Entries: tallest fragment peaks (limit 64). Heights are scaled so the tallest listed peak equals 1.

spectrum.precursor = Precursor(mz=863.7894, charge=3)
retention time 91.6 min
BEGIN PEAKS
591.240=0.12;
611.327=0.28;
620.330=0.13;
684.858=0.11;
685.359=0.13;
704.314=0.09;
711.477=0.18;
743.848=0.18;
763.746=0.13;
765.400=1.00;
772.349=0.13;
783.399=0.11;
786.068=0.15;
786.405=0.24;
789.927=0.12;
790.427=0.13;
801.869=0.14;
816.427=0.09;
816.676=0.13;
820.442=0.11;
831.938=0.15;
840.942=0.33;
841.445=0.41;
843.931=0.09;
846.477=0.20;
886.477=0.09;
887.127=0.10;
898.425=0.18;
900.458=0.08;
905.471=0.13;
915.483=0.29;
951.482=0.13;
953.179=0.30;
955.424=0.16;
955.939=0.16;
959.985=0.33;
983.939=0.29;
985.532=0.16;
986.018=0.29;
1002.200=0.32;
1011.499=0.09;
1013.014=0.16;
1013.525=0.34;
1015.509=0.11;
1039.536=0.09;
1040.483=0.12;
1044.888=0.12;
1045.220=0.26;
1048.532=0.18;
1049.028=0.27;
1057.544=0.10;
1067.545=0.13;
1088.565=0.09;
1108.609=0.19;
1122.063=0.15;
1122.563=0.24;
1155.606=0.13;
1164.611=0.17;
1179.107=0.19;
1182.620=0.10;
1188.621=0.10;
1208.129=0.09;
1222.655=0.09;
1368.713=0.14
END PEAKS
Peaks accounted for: 620.330 (y6), 783.399 (y7 +Y), 898.425 (y8 +D), 1011.499 (y9 +L), 611.327 (y11^2+ +PL), 1368.713 (b13), 684.858 (b13^2+), 789.927 (b15^2+ +PL), 846.477 (b16^2+ +L), 985.532 (b18^2+ +DY), 1057.544 (b20^2+ +GS), 1164.611 (b22^2+ +TL), 1208.129 (b23^2+ +S), 765.400 (y7-H2O), 1048.532 (b20-H2O^2+), 1155.606 (b22-H2O^2+), 685.359 (b13^2+ M+1), 790.427 (b15^2+ M+1), 1049.028 (b20-H2O^2+ M+1)
Top candidate: VTVLVSTHPESFAPLLDYGSTLSR [probable]
Modified residues: none
Formula: C117H185N29O37
Monoisotopic mass: 2588.3486 Da
Error: -0.9 ppm
Matched intensity: 32%
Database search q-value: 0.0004
Precursor neutral mass: 2588.346 Da
Residues the ladder does not order: V1-A13, P14-L15, G19-S20, T21-L22

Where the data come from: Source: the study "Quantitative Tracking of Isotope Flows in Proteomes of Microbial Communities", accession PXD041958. The sample: organism: acid mine drainage microbial community; material: biofilm; time: time point 0; setting: laboratory bioreactor, 40 °C, aerobic. Peptides were produced with trypsin as the protease. The instrument in this experiment was LTQ Orbitrap Velos; ions were fragmented by CID.